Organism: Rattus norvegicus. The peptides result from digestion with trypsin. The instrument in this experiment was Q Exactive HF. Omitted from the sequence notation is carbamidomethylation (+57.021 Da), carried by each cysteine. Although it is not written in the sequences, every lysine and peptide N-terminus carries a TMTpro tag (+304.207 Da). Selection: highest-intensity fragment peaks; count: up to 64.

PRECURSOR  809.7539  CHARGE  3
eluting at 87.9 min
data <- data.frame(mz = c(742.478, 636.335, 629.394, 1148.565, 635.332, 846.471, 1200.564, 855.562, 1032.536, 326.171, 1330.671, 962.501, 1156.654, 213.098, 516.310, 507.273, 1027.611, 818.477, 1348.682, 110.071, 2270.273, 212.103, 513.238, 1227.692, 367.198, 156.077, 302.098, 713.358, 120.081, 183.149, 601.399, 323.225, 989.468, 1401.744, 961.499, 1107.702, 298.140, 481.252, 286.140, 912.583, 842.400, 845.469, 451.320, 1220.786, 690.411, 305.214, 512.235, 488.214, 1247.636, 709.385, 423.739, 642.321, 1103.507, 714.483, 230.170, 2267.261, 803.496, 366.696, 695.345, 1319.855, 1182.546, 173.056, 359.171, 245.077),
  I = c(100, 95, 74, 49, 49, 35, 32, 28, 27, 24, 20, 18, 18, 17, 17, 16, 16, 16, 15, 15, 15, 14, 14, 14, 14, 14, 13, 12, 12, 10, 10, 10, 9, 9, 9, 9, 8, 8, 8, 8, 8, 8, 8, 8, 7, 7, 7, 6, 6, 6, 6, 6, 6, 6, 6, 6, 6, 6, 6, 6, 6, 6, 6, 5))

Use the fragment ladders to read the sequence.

A neutral mass of 2426.240 Da follows from the precursor at m/z 809.7539 with charge 3+.

y series, C-terminal residue first, counted from water plus a proton (19.018):
y1 156.077: +137.059 = H
y2 213.098: +57.021 = G
y 642.321: +429.223 = an unassigned stretch
y 713.358: +71.037 = A
y 842.400: +129.042 = E
y 989.468: +147.068 = F
y 1103.507: +114.039 = N
y 1200.564: +97.057 = P
Last y ion to whole peptide (MH+): 1226.68 = an unassigned stretch

b series, read from the N-terminus, starting from a proton (1.007):
b 516.310: +515.303 = a gap that may be N + P, after taking off the terminal +304.21 (this step gives no order)
b 629.394: +113.084 = L/I
b 742.478: +113.084 = L/I
b 855.562: +113.084 = L/I
b 912.583: +57.021 = G
b 1027.611: +115.028 = D
b 1156.654: +129.043 = E
b 1227.692: +71.038 = A

Putting the steps together: {515.303}LLLGDEAPNFEA{429.223}GH. This is not a full sequence. Leu and Ile weigh the same, so both are written L.

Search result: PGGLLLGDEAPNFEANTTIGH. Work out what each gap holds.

Gap 515.303 -> [+304.2071]-PGG (515.303)
Gap 429.223 -> NTTI (429.222)
Total: 2426.240 Da calculated, 2426.240 Da from the precursor.

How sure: very high
Fragment matches: {"110.071": "immonium H", "120.081": "immonium F", "156.077": "y1", "213.098": "y2", "286.140": "int. LGD", "298.140": "int. EAP", "302.098": "int. GDE", "305.214": "tag ion", "359.171": "int. PNF", "488.214": "int. PNFE", "516.310": "b3", "601.399": "a4", "629.394": "b4", "642.321": "y6", "695.345": "y7-H2O", "713.358": "y7", "714.483": "a5", "742.478": "b5", "842.400": "y8", "855.562": "b6", "912.583": "b7", "989.468": "y9", "1027.611": "b8", "1103.507": "y10", "1156.654": "b9", "1182.546": "y11-H2O", "1200.564": "y11", "1227.692": "b10"}